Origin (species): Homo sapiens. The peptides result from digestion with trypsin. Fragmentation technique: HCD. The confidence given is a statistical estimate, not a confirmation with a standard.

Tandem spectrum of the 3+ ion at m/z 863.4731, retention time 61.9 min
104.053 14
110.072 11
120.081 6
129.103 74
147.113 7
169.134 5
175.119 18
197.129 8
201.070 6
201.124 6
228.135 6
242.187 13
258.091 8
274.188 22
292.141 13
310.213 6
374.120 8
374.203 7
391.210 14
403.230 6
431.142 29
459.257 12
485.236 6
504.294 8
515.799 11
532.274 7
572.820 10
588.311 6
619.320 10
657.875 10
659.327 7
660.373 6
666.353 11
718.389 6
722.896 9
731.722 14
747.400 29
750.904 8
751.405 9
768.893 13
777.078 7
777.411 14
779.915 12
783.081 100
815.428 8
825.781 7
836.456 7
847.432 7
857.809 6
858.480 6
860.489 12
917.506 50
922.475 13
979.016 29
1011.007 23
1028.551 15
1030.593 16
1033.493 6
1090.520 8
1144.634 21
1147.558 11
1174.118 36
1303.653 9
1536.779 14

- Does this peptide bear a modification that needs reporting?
  No, nothing to report.

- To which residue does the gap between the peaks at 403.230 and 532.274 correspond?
  The difference is 129.044, which corresponds to glutamate (E), residue mass 129.043.

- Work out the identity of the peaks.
  175.119  y1
274.188  y2
403.230  y3
532.274  y4
660.373  y5
747.400  y6
374.203  y6^2+
917.506  y8
459.257  y8^2+
1030.593  y9
515.799  y9^2+
1144.634  y10
572.820  y10^2+
657.875  y12^2+
750.904  y14^2+
815.428  y15^2+
922.475  y17^2+
979.016  y18^2+
1028.551  y19^2+
1174.118  y22^2+
783.081  y22^3+
825.781  y23^3+
242.187  b2
666.353  b13^2+
722.896  b14^2+
779.915  b15^2+
836.456  b16^2+
201.124  internal IS
228.135  internal LN
292.141  internal PGH
391.210  internal PGHV
504.294  internal PGHVL
619.320  internal PGHVLD
110.072  imm. H
751.405  y14^2+ iso1

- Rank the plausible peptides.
  LKPGHVLDVEGEGLNLGISKEEVR
Estimated probability: 99%
Competing matches: none close